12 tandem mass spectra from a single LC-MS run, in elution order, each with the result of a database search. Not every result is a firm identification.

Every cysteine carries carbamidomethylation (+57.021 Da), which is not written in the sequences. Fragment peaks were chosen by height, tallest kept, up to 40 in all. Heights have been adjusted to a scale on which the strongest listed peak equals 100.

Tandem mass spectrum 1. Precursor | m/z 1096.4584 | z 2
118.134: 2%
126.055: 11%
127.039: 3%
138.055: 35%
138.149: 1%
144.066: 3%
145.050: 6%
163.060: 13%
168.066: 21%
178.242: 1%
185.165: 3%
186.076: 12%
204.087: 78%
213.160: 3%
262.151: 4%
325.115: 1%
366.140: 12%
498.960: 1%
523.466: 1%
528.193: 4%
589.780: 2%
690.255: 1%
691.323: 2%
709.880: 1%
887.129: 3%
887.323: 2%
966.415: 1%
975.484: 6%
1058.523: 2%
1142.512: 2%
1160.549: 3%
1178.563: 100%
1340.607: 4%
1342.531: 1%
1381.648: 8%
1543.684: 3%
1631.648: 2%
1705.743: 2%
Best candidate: VLSAGGN[+1216.4229]DSR (confidence 90%)
Explained peaks: y2 = 262.151; b2 = 213.160; a2 = 185.165; HexNAc fragment oxonium = 138.055; HexNAc fragment oxonium = 144.066; HexNAc-2H2O oxonium = 168.066; HexNAc-H2O oxonium = 186.076; HexNAc oxonium = 204.087; HexHexNAc oxonium = 366.140; Hex2HexNAc oxonium = 528.193; Y1++ = 589.780; Y2++ = 691.323; Y0 = 975.484; Y1 = 1178.563; Y2 = 1381.648; Y3 = 1543.684; Y4 = 1705.743

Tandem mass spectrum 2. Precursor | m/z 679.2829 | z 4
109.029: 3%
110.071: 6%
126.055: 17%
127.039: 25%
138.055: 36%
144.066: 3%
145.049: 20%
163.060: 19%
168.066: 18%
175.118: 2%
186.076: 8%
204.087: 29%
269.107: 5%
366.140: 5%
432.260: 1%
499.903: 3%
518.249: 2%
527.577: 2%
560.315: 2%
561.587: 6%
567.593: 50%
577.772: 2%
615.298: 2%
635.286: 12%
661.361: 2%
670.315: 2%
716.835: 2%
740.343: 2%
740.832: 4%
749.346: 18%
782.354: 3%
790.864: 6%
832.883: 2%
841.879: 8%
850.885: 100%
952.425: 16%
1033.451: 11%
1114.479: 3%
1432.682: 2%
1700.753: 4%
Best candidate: HMNETSHTQGSLR, glycosylated (about 1216 Da of glycan, composition uncertain) (confidence 90%)
Explained peaks: y1 = 175.118; y4 = 432.260; y5 = 560.315; y6 = 661.361; y11++ = 615.298; b2 = 269.107; HexNAc fragment oxonium = 138.055; HexNAc fragment oxonium = 144.066; HexNAc-2H2O oxonium = 168.066; HexNAc-H2O oxonium = 186.076; HexNAc oxonium = 204.087; HexHexNAc oxonium = 366.140; Y0+++ = 499.903; Y1+++ = 567.593; Y2+++ = 635.286; Y0++ = 749.346; Y1++ = 850.885; Y2++ = 952.425; Y3++ = 1033.451; Y4++ = 1114.479; Y1 = 1700.753; imm H = 110.071

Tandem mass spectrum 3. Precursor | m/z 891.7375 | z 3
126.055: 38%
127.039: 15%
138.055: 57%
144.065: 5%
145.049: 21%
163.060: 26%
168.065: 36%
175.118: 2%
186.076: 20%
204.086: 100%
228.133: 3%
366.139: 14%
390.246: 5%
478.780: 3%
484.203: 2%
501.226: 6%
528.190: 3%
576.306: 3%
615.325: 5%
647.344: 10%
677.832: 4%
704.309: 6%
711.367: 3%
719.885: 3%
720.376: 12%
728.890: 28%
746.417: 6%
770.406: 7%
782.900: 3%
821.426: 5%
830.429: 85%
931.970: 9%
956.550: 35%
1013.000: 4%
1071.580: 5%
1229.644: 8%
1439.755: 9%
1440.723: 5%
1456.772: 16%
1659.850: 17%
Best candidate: LN[+1216.4229]GTDPIVAADSKR (confidence 90%)
Explained peaks: y1 = 175.118; y3 = 390.246; y5 = 576.306; y6 = 647.344; y7 = 746.417; y9 = 956.550; y9++ = 478.780; y10 = 1071.580; y12 = 1229.644; y12++ = 615.325; b2 = 228.133; b5 = 501.226; b7 = 711.367; b5-NH3 = 484.203; HexNAc fragment oxonium = 138.055; HexNAc fragment oxonium = 144.065; HexNAc-2H2O oxonium = 168.065; HexNAc-H2O oxonium = 186.076; HexNAc oxonium = 204.086; HexHexNAc oxonium = 366.139; Hex2HexNAc oxonium = 528.190; Y0++ = 728.890; Y1++ = 830.429; Y2++ = 931.970; Y3++ = 1013.000; Y0 = 1456.772; Y1 = 1659.850

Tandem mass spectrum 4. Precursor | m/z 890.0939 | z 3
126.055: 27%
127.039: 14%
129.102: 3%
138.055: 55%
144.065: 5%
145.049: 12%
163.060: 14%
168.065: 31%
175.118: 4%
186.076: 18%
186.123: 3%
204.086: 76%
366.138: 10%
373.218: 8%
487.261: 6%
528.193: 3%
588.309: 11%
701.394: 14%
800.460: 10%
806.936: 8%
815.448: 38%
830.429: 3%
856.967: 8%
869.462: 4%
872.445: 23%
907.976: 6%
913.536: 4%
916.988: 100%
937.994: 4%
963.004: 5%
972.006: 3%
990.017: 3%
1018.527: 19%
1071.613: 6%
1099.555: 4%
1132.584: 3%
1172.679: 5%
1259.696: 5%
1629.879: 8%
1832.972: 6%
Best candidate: GKAN[+1038.3751]STGTLVITNPTR (confidence 90%)
Explained peaks: y1 = 175.118; y3 = 373.218; y4 = 487.261; y5 = 588.309; y6 = 701.394; y7 = 800.460; y8 = 913.536; y10 = 1071.613; y12 = 1259.696; b2 = 186.123; b9 = 830.429; HexNAc fragment oxonium = 138.055; HexNAc fragment oxonium = 144.065; HexNAc-2H2O oxonium = 168.065; HexNAc-H2O oxonium = 186.076; HexNAc oxonium = 204.086; HexHexNAc oxonium = 366.138; Hex2HexNAc oxonium = 528.193; Y0++ = 815.448; Y1++ = 916.988; Y1+Fuc++ = 990.017; Y2++ = 1018.527; Y3++ = 1099.555; Y0 = 1629.879; Y1 = 1832.972

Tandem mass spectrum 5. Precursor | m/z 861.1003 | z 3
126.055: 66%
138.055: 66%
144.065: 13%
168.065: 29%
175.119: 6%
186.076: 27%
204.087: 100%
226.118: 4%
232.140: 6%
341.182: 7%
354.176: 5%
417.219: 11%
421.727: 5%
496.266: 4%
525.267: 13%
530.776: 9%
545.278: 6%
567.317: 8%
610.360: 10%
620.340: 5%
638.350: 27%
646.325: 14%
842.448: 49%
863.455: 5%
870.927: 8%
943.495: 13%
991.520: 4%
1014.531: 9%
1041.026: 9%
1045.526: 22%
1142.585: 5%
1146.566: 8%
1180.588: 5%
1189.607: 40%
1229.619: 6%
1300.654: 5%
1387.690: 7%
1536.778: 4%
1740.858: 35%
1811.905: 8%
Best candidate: LPSPTAAPQQSASQATPVTQGQGR, carrying O-linked sugar of composition HexNAc1 (+203.079 Da) at an undetermined site (confidence 90%)
Explained peaks: y1 = 175.119; y2 = 232.140; y4 = 417.219; y5 = 545.278; y6 = 646.325; y8 = 842.448; y8++ = 421.727; y9 = 943.495; y10 = 1014.531; y11 = 1142.585; y12 = 1229.619; y13 = 1300.654; y14 = 1387.690; y17 = 1740.858; y17++ = 870.927; y18 = 1811.905; y21++ = 1041.026; b6 = 567.317; b7 = 638.350; b9 = 863.455; b10 = 991.520; b16 = 1536.778; b7-H2O = 620.340; HexNAc fragment oxonium = 138.055; HexNAc fragment oxonium = 144.065; HexNAc-2H2O oxonium = 168.065; HexNAc-H2O oxonium = 186.076; HexNAc oxonium = 204.087; Y0++ = 1189.607; internal PQ = 226.118; internal PTAA = 341.182; internal PQQ = 354.176; internal PSPTAA = 525.267

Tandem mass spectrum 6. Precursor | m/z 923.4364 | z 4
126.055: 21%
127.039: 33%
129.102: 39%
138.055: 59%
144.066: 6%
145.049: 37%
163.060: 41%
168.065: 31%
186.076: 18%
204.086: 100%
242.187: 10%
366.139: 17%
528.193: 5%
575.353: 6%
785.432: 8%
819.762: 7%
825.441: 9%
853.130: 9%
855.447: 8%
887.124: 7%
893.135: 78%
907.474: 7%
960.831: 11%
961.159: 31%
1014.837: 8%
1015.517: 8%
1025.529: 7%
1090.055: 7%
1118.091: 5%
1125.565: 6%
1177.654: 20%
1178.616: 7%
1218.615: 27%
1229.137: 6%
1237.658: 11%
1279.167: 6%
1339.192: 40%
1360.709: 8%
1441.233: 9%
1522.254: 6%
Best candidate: unassigned

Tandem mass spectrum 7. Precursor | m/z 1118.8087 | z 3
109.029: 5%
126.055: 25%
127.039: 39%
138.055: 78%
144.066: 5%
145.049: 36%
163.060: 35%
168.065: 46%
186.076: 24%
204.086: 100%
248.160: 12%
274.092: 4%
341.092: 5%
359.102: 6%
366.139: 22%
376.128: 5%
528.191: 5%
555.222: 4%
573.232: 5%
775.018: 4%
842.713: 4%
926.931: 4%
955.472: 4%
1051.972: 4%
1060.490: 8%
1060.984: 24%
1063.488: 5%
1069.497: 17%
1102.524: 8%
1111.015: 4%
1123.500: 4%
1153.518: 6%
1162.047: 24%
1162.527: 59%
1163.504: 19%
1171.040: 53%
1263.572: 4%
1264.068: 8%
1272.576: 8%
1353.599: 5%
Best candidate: unassigned

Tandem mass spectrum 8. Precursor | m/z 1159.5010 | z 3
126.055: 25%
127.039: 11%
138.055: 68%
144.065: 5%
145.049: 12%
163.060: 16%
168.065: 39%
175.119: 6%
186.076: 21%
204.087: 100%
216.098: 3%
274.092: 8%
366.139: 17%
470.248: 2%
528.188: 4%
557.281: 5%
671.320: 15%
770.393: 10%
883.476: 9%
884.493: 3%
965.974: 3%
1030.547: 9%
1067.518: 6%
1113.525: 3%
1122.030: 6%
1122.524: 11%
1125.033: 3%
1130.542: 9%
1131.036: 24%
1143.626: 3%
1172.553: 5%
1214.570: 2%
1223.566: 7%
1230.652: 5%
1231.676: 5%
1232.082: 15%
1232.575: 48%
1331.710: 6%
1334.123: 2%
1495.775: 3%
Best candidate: NTDGTYNYTSLFLVNSSAHR carrying about 1216 Da of N-glycan of unsettled composition (confidence 90%)
Explained peaks: y1 = 175.119; y4 = 470.248; y5 = 557.281; y6 = 671.320; y7 = 770.393; y8 = 883.476; y9 = 1030.547; y10 = 1143.626; y11 = 1230.652; y12 = 1331.710; b2 = 216.098; HexNAc fragment oxonium = 138.055; HexNAc fragment oxonium = 144.065; HexNAc-2H2O oxonium = 168.065; HexNAc-H2O oxonium = 186.076; HexNAc oxonium = 204.087; HexHexNAc oxonium = 366.139; Hex2HexNAc oxonium = 528.188; Y0++ = 1130.542; Y1++ = 1232.082

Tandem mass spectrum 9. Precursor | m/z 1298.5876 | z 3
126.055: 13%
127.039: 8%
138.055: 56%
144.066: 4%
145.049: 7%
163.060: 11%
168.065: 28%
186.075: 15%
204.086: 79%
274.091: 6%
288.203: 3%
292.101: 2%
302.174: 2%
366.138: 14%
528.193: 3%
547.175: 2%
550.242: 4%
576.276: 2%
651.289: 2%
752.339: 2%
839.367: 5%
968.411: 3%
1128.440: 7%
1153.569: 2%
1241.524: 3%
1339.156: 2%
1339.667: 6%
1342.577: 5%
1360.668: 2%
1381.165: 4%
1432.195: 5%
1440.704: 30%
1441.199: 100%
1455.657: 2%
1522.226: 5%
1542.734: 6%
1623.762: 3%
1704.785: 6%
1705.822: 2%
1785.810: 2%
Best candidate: WLNRPQNISILTLCESTTGACSR carrying about 1216 Da of N-glycan of unsettled composition (confidence 90%)
Explained peaks: y5 = 550.242; y6 = 651.289; y7 = 752.339; y8 = 839.367; y9 = 968.411; y10 = 1128.440; y11 = 1241.524; y12 = 1342.577; y13 = 1455.657; HexNAc fragment oxonium = 138.055; HexNAc fragment oxonium = 144.066; HexNAc-2H2O oxonium = 168.065; HexNAc-H2O oxonium = 186.075; HexNAc oxonium = 204.086; HexHexNAc oxonium = 366.138; Hex2HexNAc oxonium = 528.193; Y0++ = 1339.156; Y1++ = 1440.704

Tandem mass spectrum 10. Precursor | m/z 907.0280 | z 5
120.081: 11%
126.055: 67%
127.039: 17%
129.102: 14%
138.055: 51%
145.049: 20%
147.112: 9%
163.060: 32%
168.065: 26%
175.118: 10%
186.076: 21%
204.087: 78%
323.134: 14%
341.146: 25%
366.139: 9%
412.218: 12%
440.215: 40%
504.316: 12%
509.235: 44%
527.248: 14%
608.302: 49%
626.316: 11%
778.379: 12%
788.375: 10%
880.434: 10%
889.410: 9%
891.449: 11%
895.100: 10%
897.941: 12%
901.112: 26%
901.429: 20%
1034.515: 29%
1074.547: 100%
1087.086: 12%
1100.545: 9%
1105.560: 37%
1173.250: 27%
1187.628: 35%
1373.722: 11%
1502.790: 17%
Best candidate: no confident match

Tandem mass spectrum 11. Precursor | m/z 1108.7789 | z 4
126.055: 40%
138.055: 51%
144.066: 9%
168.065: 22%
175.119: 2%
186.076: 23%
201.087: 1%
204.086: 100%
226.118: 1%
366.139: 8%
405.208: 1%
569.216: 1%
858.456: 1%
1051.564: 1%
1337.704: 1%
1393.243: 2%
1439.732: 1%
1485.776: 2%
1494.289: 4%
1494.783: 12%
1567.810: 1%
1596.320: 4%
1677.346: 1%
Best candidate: not identified

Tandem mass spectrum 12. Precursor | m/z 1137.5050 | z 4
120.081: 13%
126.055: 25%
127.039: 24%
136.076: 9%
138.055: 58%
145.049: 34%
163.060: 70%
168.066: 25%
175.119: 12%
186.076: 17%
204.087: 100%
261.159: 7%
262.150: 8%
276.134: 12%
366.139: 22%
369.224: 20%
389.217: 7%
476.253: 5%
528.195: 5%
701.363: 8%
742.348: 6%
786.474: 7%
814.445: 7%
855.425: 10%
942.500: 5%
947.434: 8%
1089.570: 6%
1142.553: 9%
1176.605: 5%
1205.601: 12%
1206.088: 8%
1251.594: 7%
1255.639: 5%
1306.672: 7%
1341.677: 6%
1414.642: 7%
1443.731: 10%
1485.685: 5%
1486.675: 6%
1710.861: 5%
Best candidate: unidentified

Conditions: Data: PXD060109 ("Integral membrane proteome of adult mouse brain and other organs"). Source species: Mus musculus. The sample: genotype: wild type; material: forebrain; extract: integral membrane fraction (carbonate-extracted); time: adult. The protease used was trypsin.